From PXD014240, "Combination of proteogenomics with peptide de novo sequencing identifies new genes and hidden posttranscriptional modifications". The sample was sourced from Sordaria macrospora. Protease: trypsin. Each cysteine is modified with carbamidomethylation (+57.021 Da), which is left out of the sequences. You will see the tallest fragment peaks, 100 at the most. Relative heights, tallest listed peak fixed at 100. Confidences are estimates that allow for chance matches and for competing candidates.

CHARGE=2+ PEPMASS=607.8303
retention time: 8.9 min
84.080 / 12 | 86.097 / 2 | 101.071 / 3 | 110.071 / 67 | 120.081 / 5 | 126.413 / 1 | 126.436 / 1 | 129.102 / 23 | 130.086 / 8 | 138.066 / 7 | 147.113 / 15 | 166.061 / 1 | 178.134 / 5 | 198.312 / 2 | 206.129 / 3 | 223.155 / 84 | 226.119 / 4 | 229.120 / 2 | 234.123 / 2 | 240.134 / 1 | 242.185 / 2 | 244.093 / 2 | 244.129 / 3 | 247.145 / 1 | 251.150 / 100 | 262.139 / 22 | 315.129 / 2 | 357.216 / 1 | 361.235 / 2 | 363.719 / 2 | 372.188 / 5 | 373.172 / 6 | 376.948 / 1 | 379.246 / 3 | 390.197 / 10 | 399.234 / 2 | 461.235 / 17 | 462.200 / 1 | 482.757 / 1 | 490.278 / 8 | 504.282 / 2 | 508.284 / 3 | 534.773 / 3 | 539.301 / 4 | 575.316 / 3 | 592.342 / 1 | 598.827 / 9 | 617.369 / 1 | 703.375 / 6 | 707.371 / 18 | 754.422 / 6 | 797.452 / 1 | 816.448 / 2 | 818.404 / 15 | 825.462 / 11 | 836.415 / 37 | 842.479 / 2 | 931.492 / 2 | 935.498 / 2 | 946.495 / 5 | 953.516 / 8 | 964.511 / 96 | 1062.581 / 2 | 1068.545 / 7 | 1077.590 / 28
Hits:
- HLKEVFAQDK - almost certain
Formula: C55H87N15O16; Calculated monoisotopic mass: 1213.6455 Da; Share of listed intensity explained: 92%; Cleavages seen: 8 of 9; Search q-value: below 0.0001; Protein match: ATP-dependent 6-phosphofructokinase (SMACR_01314, A0A8S8ZWE2); Location: 672-681; Taxon: Sordaria macrospora
Peak labels: 251.150 (b2) | 964.511 (y8) | 223.155 (a2) | 110.071 (H immonium) | 836.415 (y7) | 1077.590 (y9) | 129.102 (y1-H2O) | 262.139 (y2) | 707.371 (y6) | 461.235 (y4) | 147.113 (y1) | 818.404 (y7-H2O) | 84.080 (K-NH3 immonium) | 825.462 (b7) | 390.197 (y3) | 598.827 (parent-H2O(2+)) | 130.086 (y1-NH3) | 490.278 (b4-H2O) | 953.516 (b8) | 1068.545 (b9) | 373.172 (y3-NH3) | 754.422 (b6) | 372.188 (y3-H2O) | 946.495 (y8-H2O) | 120.081 (F immonium) | 539.301 (y9(2+)) | 244.129 (y2-H2O) | 101.071 (Q immonium) | 508.284 (b4) | 379.246 (b3) | 534.773 (b9(2+)) | 504.282 (int KEVF) | 935.498 (b8-H2O) | 361.235 (b3-H2O) | 86.097 (L/I immonium) | 244.093 (int QD) | 315.129 (int AQD) | 242.185 (int LK) | 482.757 (y8(2+)) | 247.145 (int VF) | 357.216 (int KEV) | 462.200 (int FAQD)